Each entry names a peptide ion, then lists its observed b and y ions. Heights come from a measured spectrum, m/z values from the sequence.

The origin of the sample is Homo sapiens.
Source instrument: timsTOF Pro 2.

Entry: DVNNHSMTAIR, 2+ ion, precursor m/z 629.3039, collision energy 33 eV
215.1026	0.567 [b(2)]
329.1456	0.811 [b(3)]
359.2401	0.324 [y(3)]
443.1885	0.567 [b(4)]
460.2878	0.581 [y(4)]
580.2474	0.622 [b(5)]
591.3283	0.595 [y(5)]
667.2794	0.406 [b(6)]
678.3604	0.986 [y(6)]
798.3199	0.662 [b(7)]
815.4193	1.000 [y(7)]
929.4622	0.135 [y(8)]
970.4047	0.162 [b(9)]
1043.5051	0.284 [y(9)]

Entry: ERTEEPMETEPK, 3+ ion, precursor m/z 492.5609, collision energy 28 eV
244.1656	0.516 [y(2)]
286.1510	0.557 [b(2)]
373.2082	0.363 [y(3)]
387.1987	0.210 [b(3)]
416.1995	0.347 [y(7)++]
474.2558	0.444 [y(4)]
516.2413	0.831 [b(4)]
603.2985	1.000 [y(5)]
645.2839	0.879 [b(5)]
734.3389	0.331 [y(6)]
742.3366	0.161 [b(6)]
831.3917	0.242 [y(7)]
873.3771	0.177 [b(7)]

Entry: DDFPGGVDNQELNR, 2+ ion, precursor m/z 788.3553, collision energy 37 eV
289.1619	1.000 [y(2)]
378.1296	0.941 [b(3)]
402.2459	0.431 [y(3)]
475.1823	1.000 [b(4)]
531.2885	0.608 [y(4)]
589.2253	0.471 [b(6)]
659.3471	0.196 [y(5)]
688.2937	0.431 [b(7)]
773.3900	0.706 [y(6)]
803.3206	0.255 [b(8)]
888.4170	0.412 [y(7)]
987.4854	0.529 [y(8)]
1044.5068	0.471 [y(9)]
1101.5283	0.549 [y(10)]
1198.5811	0.451 [y(11)]

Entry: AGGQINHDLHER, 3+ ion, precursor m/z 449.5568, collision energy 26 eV
221.1139	0.256 [y(3)++]
277.6559	0.108 [y(4)++]
304.1616	0.184 [y(2)]
314.1459	0.208 [b(4)]
403.6988	0.440 [y(6)++]
427.2299	0.084 [b(5)]
441.2205	0.260 [y(3)]
460.7203	0.368 [y(7)++]
517.2623	0.320 [y(8)++]
522.2545	0.088 [b(10)++]
554.3045	0.440 [y(4)]
581.2916	0.344 [y(9)++]
609.8024	0.356 [y(10)++]
638.3130	1.000 [y(11)++]
669.3315	0.280 [y(5)]
793.3588	0.052 [b(8)]
806.3904	0.664 [y(6)]
906.4428	0.148 [b(9)]
920.4333	0.400 [y(7)]
1033.5173	0.096 [y(8)]

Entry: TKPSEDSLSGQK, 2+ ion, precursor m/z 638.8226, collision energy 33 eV
230.1499	0.092 [b(2)]
332.1928	0.212 [y(3)]
414.2347	0.140 [b(4)]
419.2249	0.644 [y(4)]
532.3090	0.288 [y(5)]
543.2773	0.147 [b(5)]
619.3409	0.387 [y(6)]
734.3679	0.291 [y(7)]
745.3363	0.130 [b(7)]
858.4203	0.068 [b(8)]
863.4105	0.099 [y(8)]
950.4425	0.380 [y(9)]
1047.4952	1.000 [y(10)]
1130.5323	0.068 [b(11)]